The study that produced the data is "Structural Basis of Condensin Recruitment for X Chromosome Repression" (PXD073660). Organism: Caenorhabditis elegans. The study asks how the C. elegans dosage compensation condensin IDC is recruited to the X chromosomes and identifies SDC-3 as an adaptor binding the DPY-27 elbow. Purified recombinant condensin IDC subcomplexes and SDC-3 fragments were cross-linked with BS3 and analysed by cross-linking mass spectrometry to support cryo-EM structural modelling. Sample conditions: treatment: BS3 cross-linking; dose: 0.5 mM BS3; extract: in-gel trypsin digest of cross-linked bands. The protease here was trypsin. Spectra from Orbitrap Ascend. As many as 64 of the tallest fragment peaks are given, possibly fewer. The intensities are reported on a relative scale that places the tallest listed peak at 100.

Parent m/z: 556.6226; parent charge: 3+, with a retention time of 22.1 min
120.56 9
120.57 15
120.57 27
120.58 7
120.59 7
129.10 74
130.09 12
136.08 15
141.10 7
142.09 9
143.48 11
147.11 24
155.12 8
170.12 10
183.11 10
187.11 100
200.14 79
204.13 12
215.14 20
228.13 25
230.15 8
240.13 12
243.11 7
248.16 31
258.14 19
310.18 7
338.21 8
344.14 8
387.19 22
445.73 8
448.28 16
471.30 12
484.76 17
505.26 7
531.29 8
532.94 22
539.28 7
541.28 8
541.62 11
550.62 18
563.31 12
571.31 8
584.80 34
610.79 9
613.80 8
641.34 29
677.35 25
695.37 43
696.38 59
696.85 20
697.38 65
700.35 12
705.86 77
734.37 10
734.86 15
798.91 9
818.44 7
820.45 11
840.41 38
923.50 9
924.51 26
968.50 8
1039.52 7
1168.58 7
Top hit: AK[+58.0055]EIAEKYNDTVTK
Confidence in the match: moderate, 70%
Precursor neutral mass: 1666.846 Da
Interpreted peaks: 147.11 is y1, 248.16 is y2, 448.28 is y4, 563.31 is y5, 677.35 is y6, 840.41 is y7, 968.50 is y8, 484.76 is y8^2+, 1168.58 is y10, 584.80 is y10^2+, 641.34 is y11^2+, 705.86 is y12^2+, 798.91 is y13^2+, 532.94 is y13^3+, 258.14 is b2, 387.19 is b3, 571.31 is b5, 700.35 is b6, 610.79 is b10^2+, 129.10 is y1-H2O, 130.09 is y1-NH3, 696.85 is y12-H2O^2+, 240.13 is b2-H2O, 120.57 is b2-H2O^2+, 230.15 is a2, 550.62 is p-H2O^3+, 136.08 is imm Y